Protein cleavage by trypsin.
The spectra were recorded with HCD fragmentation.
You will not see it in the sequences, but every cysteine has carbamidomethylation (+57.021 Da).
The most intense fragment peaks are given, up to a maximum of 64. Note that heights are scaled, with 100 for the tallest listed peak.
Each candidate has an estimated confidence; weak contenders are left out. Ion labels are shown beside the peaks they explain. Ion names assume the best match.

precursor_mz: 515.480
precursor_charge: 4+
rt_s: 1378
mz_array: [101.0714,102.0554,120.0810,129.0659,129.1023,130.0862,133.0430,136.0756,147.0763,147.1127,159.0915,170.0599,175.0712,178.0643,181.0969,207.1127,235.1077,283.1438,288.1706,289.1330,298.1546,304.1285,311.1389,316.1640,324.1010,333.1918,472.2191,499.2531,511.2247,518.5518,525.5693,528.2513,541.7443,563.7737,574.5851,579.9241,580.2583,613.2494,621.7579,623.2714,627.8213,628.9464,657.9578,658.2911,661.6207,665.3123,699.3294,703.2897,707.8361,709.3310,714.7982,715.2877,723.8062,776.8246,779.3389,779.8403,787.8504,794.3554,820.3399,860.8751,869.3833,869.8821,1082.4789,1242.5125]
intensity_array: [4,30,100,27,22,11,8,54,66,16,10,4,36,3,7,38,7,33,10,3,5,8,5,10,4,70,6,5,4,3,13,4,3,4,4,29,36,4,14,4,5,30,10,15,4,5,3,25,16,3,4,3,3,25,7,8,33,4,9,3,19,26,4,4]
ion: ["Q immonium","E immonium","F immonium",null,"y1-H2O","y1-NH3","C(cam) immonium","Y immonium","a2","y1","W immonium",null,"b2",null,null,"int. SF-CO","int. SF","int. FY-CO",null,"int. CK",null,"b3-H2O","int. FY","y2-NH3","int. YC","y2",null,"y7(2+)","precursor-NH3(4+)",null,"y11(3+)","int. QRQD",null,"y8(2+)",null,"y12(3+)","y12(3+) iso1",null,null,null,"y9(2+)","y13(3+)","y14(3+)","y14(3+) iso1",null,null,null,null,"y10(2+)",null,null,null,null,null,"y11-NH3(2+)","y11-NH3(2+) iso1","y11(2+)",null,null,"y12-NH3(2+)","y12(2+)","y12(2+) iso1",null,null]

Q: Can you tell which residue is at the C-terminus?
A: K, lysine.

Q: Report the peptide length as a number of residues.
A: The peptide has 15 residues.

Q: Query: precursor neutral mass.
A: Neutral mass: 2057.891 Da; formula: (m/z − 1.00728) × 4.

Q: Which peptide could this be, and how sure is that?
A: SSFYCCKEHQRQDWK
How sure: almost certain, 99%

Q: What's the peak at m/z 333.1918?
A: The ion y2 accounts for m/z 333.1918: the last 2 residues (WK), charge 1+.

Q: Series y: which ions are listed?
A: y1, y2, y7, y8, y9, y10, y11, y12, y13 and y14.

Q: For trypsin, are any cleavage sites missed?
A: After K7 and R11; 2 in total.